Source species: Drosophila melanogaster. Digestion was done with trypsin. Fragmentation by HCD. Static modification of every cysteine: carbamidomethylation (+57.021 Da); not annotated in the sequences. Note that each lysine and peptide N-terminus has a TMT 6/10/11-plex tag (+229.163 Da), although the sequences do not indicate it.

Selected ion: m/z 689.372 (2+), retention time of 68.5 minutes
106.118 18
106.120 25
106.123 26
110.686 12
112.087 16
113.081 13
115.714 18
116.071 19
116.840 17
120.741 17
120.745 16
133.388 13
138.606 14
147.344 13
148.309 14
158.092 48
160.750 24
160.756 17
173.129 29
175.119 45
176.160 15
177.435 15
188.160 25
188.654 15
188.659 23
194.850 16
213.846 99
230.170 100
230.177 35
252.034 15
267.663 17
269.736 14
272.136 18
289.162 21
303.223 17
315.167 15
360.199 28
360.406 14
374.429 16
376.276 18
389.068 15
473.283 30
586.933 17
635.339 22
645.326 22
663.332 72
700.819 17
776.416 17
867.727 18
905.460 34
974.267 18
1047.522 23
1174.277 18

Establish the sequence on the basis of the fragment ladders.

Precursor m/z = 689.372, charge = 2+, neutral mass = 1376.729 Da.

y ions read from the C-terminal end; the starting point is water plus a proton (19.018):
y1 175.119: +156.101 = R
y 289.162: +114.043 = a gap consistent with N, or G + G
y 360.199: +71.037 = A
y 473.283: +113.084 = L/I
y 1047.522: +574.239 = unidentified residues
Last y ion to whole peptide (MH+): 330.21 = T with the terminal +229.16

b-ion ladder, read starting at the N-terminus, from a single proton (1.007):
b 663.332: +662.325 = unidentified residues
b 776.416: +113.084 = L/I
b 905.460: +129.044 = E

Between the cleavages of b 663.332 and y 1047.522, by the precursor mass: 332.11 = unidentified residues

Sequence with mass gaps: T(332.11 Da)LELA(114.043 Da)R. Any L could be I.

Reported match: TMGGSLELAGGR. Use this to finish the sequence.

Gap 332.11 -> MGGS (332.115)
Gap 114.043 -> GG (114.043)
Peptide mass: 1376.728 Da (calculated).

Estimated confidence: 0.99
Ions assigned:
Imm-R-17: 112.09
y1-17: 158.09
y1: 175.12
tag ion: 230.17
y3-17: 272.14
y3: 289.16
a1: 303.22
internal-GGSL: 315.17
y4: 360.20
y5: 473.28
a5: 635.34
b5-18: 645.33
b5: 663.33
b6: 776.42
b7: 905.46
y11: 1047.52